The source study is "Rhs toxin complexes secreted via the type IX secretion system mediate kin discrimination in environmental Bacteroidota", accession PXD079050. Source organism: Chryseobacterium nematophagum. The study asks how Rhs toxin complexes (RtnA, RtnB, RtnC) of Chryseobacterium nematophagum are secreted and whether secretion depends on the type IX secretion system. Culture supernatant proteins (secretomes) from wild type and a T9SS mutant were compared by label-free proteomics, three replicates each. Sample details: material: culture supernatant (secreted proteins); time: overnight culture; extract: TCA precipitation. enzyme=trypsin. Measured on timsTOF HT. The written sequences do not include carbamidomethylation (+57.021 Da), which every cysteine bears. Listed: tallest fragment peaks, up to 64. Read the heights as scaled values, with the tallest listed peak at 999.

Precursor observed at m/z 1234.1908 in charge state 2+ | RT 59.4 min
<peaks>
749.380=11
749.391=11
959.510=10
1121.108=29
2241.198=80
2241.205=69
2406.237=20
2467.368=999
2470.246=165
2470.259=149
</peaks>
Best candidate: LIPLCISNIINEKPLPIYGDGK 60% or something unlisted 40%
Identified fragments:
<peaks>
749.380=11 [y7]
749.391=11 [?]
959.510=10 [y9]
1121.108=29 [y20^2]
2241.198=80 [y20]
2241.205=69 [?]
2406.237=20 [?]
2467.368=999 [p]
2470.246=165 [?]
2470.259=149 [?]
</peaks>